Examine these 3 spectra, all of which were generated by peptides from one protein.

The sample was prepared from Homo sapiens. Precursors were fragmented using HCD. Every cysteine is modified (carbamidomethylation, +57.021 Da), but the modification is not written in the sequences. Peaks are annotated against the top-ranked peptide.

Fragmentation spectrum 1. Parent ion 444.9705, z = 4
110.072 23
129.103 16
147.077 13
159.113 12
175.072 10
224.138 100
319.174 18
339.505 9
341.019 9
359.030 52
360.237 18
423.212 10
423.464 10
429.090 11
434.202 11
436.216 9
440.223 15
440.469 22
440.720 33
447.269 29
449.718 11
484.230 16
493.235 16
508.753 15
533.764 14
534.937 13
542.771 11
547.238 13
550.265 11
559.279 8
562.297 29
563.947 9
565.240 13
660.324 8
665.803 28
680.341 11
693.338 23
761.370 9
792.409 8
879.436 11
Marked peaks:
y_3	360.237
y_4	447.269
y_4^2	224.138
y_5	562.297
y_6	693.338
y_7	792.409
y_8	879.436
y_8^2	440.223
y_9^2	508.753
y_9^3	339.505
y_10^2	559.279
y_12^2	680.341
y_14^3	534.937
y_15^3	563.947
y_15^4	423.212
b_2	175.072
b_5	547.238
b_6	660.324
b_7	761.370
b_8^2	449.718
b_9^2	493.235
b_10^2	542.771
b_12^2	665.803
y_1-H2O	129.103
b_9-H2O^2	484.230
b_10-H2O^2	533.764
a_2	147.077
p-H2O^4	440.469
Imm-H	110.072
y_15^4+i	423.464
p-H2O^4+i	440.720
Proposed peptide: SSDKEITHSVMDSGRK
Reliability: high

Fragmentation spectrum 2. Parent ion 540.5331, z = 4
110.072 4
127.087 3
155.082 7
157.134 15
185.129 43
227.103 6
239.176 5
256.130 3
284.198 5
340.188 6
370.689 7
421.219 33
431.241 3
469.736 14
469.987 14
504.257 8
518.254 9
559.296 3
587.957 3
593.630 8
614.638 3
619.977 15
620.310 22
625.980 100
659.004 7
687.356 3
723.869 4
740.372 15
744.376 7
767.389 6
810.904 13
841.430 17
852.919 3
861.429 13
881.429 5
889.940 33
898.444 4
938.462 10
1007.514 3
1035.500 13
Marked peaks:
y_3	431.241
y_4	559.296
y_5	687.356
y_6	744.376
y_7	841.430
y_7^2	421.219
y_12^2	723.869
y_13^2	767.389
y_14^2	810.904
y_15^2	861.429
y_16^2	889.940
y_16^3	593.630
y_17^2	938.462
y_17^3	625.980
y_17^4	469.736
y_18^3	659.004
b_2	185.129
b_3	284.198
y_15-NH3^2	852.919
y_16-NH3^2	881.429
a_2	157.134
PG-CO internal	127.087
PG internal	155.082
PGT internal	256.130
Imm-H	110.072
y_17^4+i	469.987
Proposed peptide: IAVPGTSSSRPQHPGQQQQR
Reliability: high

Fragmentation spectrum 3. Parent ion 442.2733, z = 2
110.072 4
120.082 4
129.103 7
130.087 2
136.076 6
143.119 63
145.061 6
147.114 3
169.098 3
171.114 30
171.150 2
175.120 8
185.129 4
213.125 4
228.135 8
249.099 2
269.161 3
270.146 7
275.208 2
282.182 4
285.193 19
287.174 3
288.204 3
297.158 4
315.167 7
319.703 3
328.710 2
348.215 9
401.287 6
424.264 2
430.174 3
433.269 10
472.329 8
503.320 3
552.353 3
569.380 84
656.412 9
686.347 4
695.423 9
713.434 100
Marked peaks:
y_1	175.120
y_2	288.204
y_3	401.287
y_4	472.329
y_5	569.380
y_5^2	285.193
y_6	656.412
y_6^2	328.710
y_7	713.434
b_2	171.114
b_3	228.135
b_4	315.167
y_5-NH3	552.353
y_6-H2O^2	319.703
y_7-H2O	695.423
y_7-H2O^2	348.215
b_4-H2O	297.158
a_2	143.119
a_4	287.174
p-H2O^2	433.269
GS internal	145.061
PA internal	169.098
AL internal	185.129
PAL internal	282.182
Proposed peptide: GLGSPALIR
Reliability: high

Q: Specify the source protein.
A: Protein DDI1 homolog 1 (DDI1, Q8WTU0).

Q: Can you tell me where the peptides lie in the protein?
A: IAVPGTSSSRPQHPGQQQQR (99-118), GLGSPALIR (139-147), SSDKEITHSVMDSGRK (379-394).

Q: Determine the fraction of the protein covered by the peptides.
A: The covered part amounts to 45 of 396 residues (11%).